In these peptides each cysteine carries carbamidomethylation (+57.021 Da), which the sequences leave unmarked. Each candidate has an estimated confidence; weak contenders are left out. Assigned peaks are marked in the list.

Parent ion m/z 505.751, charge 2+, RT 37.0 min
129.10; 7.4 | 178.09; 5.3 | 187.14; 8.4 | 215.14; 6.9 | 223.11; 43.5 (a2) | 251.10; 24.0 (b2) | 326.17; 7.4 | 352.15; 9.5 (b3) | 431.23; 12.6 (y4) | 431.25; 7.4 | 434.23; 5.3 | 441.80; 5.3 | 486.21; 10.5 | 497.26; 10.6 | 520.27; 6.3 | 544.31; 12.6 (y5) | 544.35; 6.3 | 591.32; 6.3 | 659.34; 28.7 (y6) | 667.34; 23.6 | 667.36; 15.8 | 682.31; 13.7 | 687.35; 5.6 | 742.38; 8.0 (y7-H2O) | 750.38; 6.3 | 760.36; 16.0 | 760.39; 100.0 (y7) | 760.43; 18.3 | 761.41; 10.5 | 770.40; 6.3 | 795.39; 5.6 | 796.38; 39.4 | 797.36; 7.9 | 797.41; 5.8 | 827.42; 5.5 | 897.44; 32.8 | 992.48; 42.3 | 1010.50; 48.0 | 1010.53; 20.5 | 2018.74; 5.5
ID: SYTDLNAAR
Assignment confidence: 90%
Modifications: none | Chemical formula: C42H67N13O16 | Theoretical neutral mass: 1009.4829 Da | Intensity explained: 36% | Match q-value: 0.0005 | Protein: Chloride intracellular channel exc-4 (D915_000713, A0A4E0RNG6) | Taxon: Fasciola hepatica | Measured neutral mass: 1009.487 Da | Stretches of unproven order: S1-Y2, N6-R9

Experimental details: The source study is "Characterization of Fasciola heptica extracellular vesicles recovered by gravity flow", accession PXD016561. Taxonomy: Fasciola hepatica. The digest was prepared with trypsin.